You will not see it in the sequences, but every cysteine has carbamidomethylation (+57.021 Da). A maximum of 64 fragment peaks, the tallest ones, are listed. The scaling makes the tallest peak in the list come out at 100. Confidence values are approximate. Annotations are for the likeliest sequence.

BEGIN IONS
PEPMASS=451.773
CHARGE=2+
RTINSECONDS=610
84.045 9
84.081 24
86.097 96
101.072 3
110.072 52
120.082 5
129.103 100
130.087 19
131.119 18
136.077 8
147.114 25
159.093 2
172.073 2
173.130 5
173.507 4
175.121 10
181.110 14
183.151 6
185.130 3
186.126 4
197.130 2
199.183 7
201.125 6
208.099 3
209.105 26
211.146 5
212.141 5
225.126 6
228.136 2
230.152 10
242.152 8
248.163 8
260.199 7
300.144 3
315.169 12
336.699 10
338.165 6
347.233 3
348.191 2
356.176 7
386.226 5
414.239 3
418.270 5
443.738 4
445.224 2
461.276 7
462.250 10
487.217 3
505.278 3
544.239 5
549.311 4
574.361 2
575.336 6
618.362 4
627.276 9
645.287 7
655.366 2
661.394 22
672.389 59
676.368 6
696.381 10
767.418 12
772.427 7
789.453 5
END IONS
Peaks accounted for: [(84.045, "imm. Q-NH3"), (84.081, "imm. K-NH3"), (86.097, "imm. L/I"), (101.072, "imm. Q"), (129.103, "y1-H2O"), (130.087, "y1-NH3"), (147.114, "y1"), (225.126, "b2-NH3"), (230.152, "y2-H2O"), (242.152, "b2"), (248.163, "y2"), (315.169, "int(SIN)"), (347.233, "y3"), (386.226, "y7-H2O(2+)"), (414.239, "int(SINV)"), (461.276, "y4"), (574.361, "y5"), (661.394, "y6"), (772.427, "y7-NH3"), (789.453, "y7")]
Proposed peptide: LQSINVTK
Posterior probability: 99%
PTMs: none
Formula: C39H71N11O13

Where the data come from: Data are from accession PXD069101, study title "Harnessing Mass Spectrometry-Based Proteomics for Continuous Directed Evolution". Sample: Saccharomyces cerevisiae. The sample: method: nano C18 LC, Orbitrap Fusion DDA, label-free. Enzyme used for proteolysis: trypsin. Fragmentation was done with HCD.